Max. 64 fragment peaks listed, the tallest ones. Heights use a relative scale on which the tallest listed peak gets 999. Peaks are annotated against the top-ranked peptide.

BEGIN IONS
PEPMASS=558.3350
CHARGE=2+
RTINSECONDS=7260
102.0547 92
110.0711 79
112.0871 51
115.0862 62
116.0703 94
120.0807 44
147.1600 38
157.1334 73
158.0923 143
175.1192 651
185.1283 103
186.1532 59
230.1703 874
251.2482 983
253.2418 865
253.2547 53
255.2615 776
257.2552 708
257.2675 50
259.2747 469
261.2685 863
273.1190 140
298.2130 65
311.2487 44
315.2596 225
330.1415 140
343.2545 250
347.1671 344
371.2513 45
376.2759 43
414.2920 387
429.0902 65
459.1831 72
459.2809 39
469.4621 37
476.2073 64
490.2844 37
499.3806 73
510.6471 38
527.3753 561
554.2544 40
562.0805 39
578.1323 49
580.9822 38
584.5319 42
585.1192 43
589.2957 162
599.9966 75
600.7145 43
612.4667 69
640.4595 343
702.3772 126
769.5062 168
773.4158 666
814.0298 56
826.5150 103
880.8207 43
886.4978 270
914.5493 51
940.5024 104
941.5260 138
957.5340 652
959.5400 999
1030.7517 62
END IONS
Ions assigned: 175.1192 is y1+, 347.1671 is y3+, 476.2073 is y4+, 589.2957 is y5+, 702.3772 is y6+, 773.4158 is y7+, 343.2545 is b1+, 414.2920 is b2+, 527.3753 is b3+, 640.4595 is b4+, 769.5062 is b5+, 158.0923 is y1-NH3+, 273.1190 is y2-NH3+, 330.1415 is y3-NH3+, 459.1831 is y4-NH3+, 315.2596 is a1+, 499.3806 is a3+, 612.4667 is a4+, 298.2130 is internal-ALL, 102.0547 is imm(E), 112.0871 is imm(R-NH3), 230.1703 is whole tag
Shortlist:
1. [+229.1629]-IALLEGDR (confidence 0.99)
Modified residues: a TMT 6/10/11-plex tag on the N-terminus; Chemical formula: C46[13C]4H87N12[15N]O15; Error: +0.5 ppm; Matched intensity: 40%; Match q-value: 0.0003; Source protein: ODAD1 central coiled coil region domain-containing protein (MGAL_10B011298, A0A8B6CX54); Position in protein: 24-31; Order taken from the database: G6-D7

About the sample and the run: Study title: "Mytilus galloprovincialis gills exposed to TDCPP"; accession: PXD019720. The origin of the sample is Mytilus galloprovincialis. The digest was prepared with trypsin. What were the spectra measured on? LTQ Orbitrap Elite.